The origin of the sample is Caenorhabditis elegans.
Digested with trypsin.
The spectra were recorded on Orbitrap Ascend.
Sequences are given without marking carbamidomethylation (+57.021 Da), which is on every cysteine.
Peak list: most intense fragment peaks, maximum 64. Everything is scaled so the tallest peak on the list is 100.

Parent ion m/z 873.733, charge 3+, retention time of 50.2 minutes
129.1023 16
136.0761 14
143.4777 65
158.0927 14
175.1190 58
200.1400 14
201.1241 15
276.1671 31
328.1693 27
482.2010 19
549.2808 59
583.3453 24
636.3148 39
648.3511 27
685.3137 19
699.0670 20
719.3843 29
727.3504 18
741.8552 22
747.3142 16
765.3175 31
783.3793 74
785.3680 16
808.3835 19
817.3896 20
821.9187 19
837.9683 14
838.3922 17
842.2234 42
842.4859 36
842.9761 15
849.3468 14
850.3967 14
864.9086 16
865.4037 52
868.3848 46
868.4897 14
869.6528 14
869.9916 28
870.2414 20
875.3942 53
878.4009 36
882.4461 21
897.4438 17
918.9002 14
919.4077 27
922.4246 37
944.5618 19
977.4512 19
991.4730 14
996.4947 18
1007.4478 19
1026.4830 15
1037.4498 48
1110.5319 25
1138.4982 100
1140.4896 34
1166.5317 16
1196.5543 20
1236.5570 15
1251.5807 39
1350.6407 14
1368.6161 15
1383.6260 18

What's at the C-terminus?
R (arginine).

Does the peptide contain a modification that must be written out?
No reportable modification.

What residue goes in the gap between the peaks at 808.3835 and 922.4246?
The gap equals 114.0411 and corresponds to asparagine (N), which has a residue mass of 114.0429.

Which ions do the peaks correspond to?
immonium Y 136.08
y(1)-NH3 158.09
y(1) 175.12
y(2) 276.17
b(3) 328.17
y(4) 549.28
y(5) 648.35
y(6) 808.38
b(7) 849.35
y(7) 922.42
y(8) 1037.45
y(9) 1138.50
y(10) 1251.58
y(11) 1350.64
b(11) 1368.62

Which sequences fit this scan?
MPVENYDKYEVLTDNCVCITR - very strong

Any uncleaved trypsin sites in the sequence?
1 missed: after K8.

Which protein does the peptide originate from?
Chromosome condensation protein dpy-27 (dpy-27, P48996), residues 176 to 196.

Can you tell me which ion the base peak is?
Ion: y(9). m/z: 1138.4982. Corresponds to the last 9 residues (TDNCVCITR), charge 1+.